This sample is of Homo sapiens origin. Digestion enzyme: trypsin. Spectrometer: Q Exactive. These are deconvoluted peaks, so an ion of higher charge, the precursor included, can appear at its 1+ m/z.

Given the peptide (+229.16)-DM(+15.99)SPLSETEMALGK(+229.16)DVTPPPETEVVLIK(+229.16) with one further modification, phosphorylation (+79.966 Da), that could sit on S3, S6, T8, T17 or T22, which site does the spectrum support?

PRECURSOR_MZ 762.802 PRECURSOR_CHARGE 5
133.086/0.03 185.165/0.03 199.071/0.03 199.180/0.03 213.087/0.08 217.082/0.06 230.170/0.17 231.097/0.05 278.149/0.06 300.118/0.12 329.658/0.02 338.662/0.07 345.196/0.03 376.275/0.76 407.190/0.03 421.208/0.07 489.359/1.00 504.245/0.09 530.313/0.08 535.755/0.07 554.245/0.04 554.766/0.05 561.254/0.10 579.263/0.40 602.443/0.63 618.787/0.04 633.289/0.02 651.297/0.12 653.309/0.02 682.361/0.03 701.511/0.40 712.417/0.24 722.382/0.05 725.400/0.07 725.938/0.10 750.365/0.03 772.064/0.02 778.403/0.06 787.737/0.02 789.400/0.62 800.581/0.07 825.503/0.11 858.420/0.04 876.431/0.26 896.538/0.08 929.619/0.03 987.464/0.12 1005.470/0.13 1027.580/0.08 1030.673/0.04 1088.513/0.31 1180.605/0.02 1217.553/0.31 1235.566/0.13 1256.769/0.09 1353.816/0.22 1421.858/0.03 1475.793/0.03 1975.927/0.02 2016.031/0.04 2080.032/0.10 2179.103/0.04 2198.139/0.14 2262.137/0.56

The evidence from y11++ at 725.938, y9 at 1256.769 and y10 at 1353.816 fits T17 and not T22. The modification must be on T17, not on T8, to fit b9 at 1235.566, b15 at 2080.032 and b16 at 2179.103. The signal assigned to b6 at 876.431, b7 at 1005.470 and b9 at 1235.566 is compatible with T17 and not with S6. The modification is located at T17, i.e. (+229.16)-DM(+15.99)SPLSETEMALGK(+229.16)DVT(+79.97)PPPETEVVLIK(+229.16).

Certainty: firm, 99%
Fragment matches:
y1 376.275
y2 489.359
y3 602.443
y4 701.511
y5 800.581
y6 929.619
y7 1030.673
y9 1256.769
y10 1353.816
y11++ 725.938
b1 345.196
b3 579.263
b5 789.400
b6 876.431
b7 1005.470
b9 1235.566
b15 2080.032
b16 2179.103
b3-H2O 561.254
b5-CH4SO 725.400
b6-H2O 858.420
b7-H2O 987.464
b8-H2O 1088.513
b9-H2O 1217.553
b15-CH4SO 2016.031
b17-H3PO4 2262.137
int. SE-H2O 199.071
int. ET-H2O 213.087
int. SE 217.082
int. ET 231.097
int. PPPE 421.208
int. GK(+229.16)D 530.313
int. PPETE 554.245
int. PPPETE 651.297
int. PPETEV 653.309
tag ion 230.170